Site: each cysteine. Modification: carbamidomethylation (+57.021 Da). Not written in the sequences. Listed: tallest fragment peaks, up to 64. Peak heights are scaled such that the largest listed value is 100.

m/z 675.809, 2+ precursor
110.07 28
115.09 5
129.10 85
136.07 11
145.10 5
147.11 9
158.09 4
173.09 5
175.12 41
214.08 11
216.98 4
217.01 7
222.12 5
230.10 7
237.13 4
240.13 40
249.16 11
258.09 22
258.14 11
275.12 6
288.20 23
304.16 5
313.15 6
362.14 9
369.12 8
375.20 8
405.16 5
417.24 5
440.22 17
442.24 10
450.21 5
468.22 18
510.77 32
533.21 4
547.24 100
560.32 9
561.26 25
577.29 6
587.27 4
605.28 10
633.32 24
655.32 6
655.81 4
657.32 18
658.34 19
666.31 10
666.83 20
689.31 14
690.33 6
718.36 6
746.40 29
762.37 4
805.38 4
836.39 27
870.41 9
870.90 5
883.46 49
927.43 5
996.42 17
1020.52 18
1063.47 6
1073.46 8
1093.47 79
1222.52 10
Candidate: KEPCFQGEAER
Estimated confidence: near certain, 99%
Mods: only the fixed ones; Elemental formula: C56H87N17O20S; Matched intensity: 38%; Cleavages seen: 9 of 10; Source protein: CMP-N-acetylneuraminate-beta-galactosamide-alpha-2,3-sialyltransferase 4 (St3gal4, Q91Y74); Residues: 43-53; Residues whose order the peaks leave open: G7-E8
Assignments:
547.24: y9 2+
1093.47: y9
175.12: y1
240.13: b2-H2O
836.39: y7
561.26: y5
996.42: y8
689.31: y6
258.14: b2
1222.52: y10
375.20: y3
304.16: y2
405.16: int(PCF)
158.09: y1-NH3
533.21: int(PCFQ)
Likely interfering peptide: GSSVHHLSEELR (2+, m/z 675.84): y2 288.20, y3 417.24, b5 468.22, y5 633.32, b7 718.36, y6 746.40, y7 883.46, y8 1020.52, b10 1063.47

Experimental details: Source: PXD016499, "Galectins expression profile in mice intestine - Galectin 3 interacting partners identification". The sample material stems from Mus musculus. Recorded for this sample: strain: C57BL/6; material: jejunum enterocytes. Digestion enzyme: trypsin. These are HCD spectra.